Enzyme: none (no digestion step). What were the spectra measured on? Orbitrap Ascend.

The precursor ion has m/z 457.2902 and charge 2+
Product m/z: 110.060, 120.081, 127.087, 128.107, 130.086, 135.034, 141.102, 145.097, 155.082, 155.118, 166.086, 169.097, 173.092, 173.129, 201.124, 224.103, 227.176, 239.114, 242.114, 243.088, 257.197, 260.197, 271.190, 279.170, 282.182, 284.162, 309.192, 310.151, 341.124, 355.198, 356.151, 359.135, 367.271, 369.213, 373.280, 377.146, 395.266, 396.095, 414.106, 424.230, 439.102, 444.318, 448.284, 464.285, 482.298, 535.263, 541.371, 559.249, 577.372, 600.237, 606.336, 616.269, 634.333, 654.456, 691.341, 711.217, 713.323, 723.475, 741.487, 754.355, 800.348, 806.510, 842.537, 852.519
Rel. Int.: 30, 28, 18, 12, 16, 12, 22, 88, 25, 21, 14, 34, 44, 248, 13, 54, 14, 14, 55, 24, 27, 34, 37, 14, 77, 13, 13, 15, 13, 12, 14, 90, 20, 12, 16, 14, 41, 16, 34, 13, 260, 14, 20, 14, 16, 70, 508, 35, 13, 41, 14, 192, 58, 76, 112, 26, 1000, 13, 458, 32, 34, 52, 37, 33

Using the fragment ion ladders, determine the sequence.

Precursor m/z 457.2902 at 2+ works out to 912.566 Da neutral mass.

Series: y; read from: C-terminus; start: water plus a proton (19.018):
y2 260.197: +241.179 = tentatively K + L/I, order unknown
y3 373.280: +113.083 = L/I
y4 444.318: +71.038 = A
y5 541.371: +97.053 = P
y6 654.456: +113.085 = L/I
y7 741.487: +87.031 = S
y8 842.537: +101.050 = T
Between the last y ion and the whole peptide (MH+): 71.04 = A

Putting the steps together: ATSLPAL(241.179 Da). This is not a full sequence. I and L are not distinguished.

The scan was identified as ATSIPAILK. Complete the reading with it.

The gap of 241.179 is LK, calculated 241.179.
The peptide's calculated mass is 912.564 Da.

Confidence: secure
Fragment annotation: 130.086 y1-NH3, 145.097 a2, 155.082 b2-H2O, 173.092 b2, 242.114 b3-H2O, 260.197 y2, 271.190 y5^2+, 282.182 int(IPA), 355.198 b4-H2O, 369.213 int(SIPA), 373.280 y3, 395.266 int(IPAI), 444.318 y4, 448.284 p-H2O^2+, 541.371 y5, 654.456 y6, 723.475 y7-H2O, 741.487 y7, 842.537 y8